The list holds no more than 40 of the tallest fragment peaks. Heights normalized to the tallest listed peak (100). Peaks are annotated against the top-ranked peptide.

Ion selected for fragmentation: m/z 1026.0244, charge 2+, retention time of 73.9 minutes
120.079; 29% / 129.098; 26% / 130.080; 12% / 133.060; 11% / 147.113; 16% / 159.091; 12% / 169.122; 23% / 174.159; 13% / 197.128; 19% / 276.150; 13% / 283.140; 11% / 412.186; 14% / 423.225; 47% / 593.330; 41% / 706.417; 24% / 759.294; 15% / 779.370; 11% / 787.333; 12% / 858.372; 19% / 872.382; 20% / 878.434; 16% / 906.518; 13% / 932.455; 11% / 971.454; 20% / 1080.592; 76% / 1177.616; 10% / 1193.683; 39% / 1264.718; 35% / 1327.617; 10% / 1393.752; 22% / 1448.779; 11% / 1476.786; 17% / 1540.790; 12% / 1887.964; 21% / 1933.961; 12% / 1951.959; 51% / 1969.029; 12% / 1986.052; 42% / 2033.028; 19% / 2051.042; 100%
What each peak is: 120.079 (immonium F) | 147.113 (y1) | 197.128 (b2) | 283.140 (internal PAN) | 412.186 (internal PANE) | 423.225 (y3) | 593.330 (y5) | 706.417 (y6) | 787.333 (b7) | 858.372 (b8) | 906.518 (y8) | 971.454 (b9) | 1080.592 (y10) | 1193.683 (y11) | 1264.718 (y12) | 1327.617 (b13-H2O) | 1393.752 (y13) | 1540.790 (y14) | 1887.964 (y18-CH4SO) | 1933.961 (y18-H2O) | 1951.959 (y18) | 2051.042 (p)
Leading candidate: VPANEM(ox)EAISSSLLGIFEK, 99%
Intensity explained: 69%
Order not fixed by the main ion series: A3-E5, S12-L13, G15-I16, F17-E18

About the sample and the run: Enzyme used for proteolysis: trypsin.